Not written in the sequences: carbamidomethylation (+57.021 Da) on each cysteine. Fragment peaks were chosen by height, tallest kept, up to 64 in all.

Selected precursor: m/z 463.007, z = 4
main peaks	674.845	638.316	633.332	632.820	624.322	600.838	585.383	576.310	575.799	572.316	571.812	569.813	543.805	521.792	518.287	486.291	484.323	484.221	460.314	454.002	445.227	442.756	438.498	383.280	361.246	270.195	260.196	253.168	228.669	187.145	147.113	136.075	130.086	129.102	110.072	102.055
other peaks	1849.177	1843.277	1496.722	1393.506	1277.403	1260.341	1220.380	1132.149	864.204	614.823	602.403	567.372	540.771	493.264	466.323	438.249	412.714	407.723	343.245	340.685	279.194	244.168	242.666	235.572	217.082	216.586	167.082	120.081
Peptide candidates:
#1 IRITTNDGRQSM(ox)VTLK 0.99
Elemental formula: C76H137N25O26S
Bond coverage: 10 of 15
Protein match: Deubiquitinating protein VCPIP1 (VCPIP1, Q96JH7)
Protein positions: 777-792
Organism: Homo sapiens
Peak assignments: 129.10 is y1-H2O; 130.09 is y1-NH3; 147.11 is y1; 242.67 is b4²⁺; 253.17 is b2-NH3; 260.20 is y2; 270.20 is b2; 361.25 is y3; 383.28 is b3; 407.72 is b7²⁺; 460.31 is y4; 466.32 is b4-H2O; 484.32 is b4; 518.29 is y9²⁺; 567.37 is b5-H2O; 569.81 is b10-NH3²⁺; 575.80 is y10²⁺; 585.38 is b5; 632.82 is y11²⁺

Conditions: Derived from Homo sapiens. The peptides result from digestion with trypsin. Note that fragmentation was by HCD.